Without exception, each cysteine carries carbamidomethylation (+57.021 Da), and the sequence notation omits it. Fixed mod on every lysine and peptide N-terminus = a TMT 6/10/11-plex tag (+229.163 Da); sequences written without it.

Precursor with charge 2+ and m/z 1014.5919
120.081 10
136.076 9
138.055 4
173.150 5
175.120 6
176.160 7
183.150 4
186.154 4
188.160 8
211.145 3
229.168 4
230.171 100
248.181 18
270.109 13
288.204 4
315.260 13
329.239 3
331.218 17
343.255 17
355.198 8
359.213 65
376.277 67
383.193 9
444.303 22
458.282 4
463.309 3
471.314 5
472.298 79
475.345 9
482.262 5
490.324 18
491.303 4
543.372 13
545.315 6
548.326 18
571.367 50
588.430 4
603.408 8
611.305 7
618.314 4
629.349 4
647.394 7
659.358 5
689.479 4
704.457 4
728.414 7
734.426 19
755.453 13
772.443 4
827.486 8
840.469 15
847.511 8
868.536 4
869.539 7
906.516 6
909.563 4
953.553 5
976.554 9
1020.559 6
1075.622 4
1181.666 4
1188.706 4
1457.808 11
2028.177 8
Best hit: EIVPGDLVEISVGDK (prob. 0.90)
Elemental formula: C85[13C]8H156N18[15N]2O29; Calculated mass: 2027.1556 Da; Mass error: +6.7 ppm; Bond coverage: 12 of 14; Order taken from the database: P4-D6
Peak assignments: 376.277 y1; 491.303 y2; 548.326 y3; 647.394 y4; 734.426 y5; 847.511 y6; 976.554 y7; 1075.622 y8; 1188.706 y9; 1457.808 y12; 359.213 b1; 472.298 b2; 571.367 b3; 840.469 b6; 953.553 b7; 1181.666 b9; 331.218 a1; 444.303 a2; 543.372 a3; 2028.177 precursor; 270.109 internal PGD; 383.193 internal PGDL; 482.262 internal PGDLV; 611.305 internal PGDLVE; 230.171 whole tag

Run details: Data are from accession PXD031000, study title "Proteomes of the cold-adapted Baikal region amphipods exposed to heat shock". Experimental condition: organism: Eulimnogammarus verrucosus; material: whole body; mixed conditions: heat shock (24.6 °C, 24 h), control 6 °C before and after exposition, pooled reference. The digesting enzyme was trypsin. Spectra from Q Exactive. Where isotope peaks gave a fragment's charge, it was converted to its singly charged m/z.